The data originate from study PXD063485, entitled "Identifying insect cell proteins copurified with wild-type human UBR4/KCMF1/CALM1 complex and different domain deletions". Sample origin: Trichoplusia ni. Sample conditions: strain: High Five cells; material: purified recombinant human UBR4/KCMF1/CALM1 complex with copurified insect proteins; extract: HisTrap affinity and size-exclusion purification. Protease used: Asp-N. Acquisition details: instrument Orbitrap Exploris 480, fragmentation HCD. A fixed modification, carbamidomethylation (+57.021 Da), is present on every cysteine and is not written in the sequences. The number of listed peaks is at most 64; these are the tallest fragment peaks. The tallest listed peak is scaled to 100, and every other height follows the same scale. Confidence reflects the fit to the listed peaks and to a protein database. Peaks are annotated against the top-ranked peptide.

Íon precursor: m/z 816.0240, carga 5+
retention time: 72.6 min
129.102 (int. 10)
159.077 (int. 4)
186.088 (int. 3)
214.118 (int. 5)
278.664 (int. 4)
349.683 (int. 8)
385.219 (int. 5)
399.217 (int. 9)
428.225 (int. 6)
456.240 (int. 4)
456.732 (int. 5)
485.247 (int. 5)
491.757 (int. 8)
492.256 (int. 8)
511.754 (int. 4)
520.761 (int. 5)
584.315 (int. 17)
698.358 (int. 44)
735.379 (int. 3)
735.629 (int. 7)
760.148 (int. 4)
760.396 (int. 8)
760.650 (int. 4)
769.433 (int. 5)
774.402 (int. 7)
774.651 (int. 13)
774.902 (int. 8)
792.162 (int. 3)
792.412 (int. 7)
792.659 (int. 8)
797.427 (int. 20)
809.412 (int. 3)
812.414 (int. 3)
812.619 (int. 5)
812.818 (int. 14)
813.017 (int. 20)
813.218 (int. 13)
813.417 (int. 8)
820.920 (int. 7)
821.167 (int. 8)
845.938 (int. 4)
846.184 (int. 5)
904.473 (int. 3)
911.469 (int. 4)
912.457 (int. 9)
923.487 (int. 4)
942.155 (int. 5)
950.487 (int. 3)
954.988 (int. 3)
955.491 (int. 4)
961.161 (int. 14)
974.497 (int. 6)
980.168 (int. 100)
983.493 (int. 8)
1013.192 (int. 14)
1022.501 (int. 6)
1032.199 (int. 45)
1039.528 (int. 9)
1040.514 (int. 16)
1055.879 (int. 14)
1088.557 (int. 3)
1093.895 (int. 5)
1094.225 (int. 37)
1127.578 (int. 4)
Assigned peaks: 942.16 = y25+++ | 961.16 = y26+++ | 980.17 = y27+++ | 1013.19 = y28+++ | 1032.20 = y29+++ | 1055.88 = y30+++ | 1093.90 = y31+++ | 428.23 = b4 | 485.25 = b5 | 584.32 = b6 | 698.36 = b7 | 349.68 = b7++ | 797.43 = b8 | 399.22 = b8++ | 911.47 = b9 | 456.24 = b9++ | 491.76 = b10++ | 1039.53 = b11 | 1022.50 = b11-NH3 | 511.75 = b11-NH3++ | 769.43 = a8 | 812.41 = p-H2O^5 | 812.62 = p-NH3^5 | 159.08 = internal-GT | 186.09 = internal-NA | 214.12 = internal-VN | 492.26 = b10++ M+1 | 812.82 = p-NH3^5 M+1 | 813.02 = p-NH3^5 M+2 | 813.22 = p-NH3^5 M+3
Best hit: DRGVGVNVNAGVGGGGWGEEEERKPRPIGTERAWKLTAA (prob. 0.90)
Modified residues: none | Chemical formula: C175H279N57O56 | Calculated monoisotopic mass: 4075.0736 Da | Precursor mass error: +2.5 ppm | Bonds covered: 11 of 38 | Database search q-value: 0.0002 | Protein match: Ankyrin repeat domain-containing protein 17 isoform X1 (LOC113496677, A0A7E5VUF2) | Position in protein: 2451-2489 | Protein's organism: Trichoplusia ni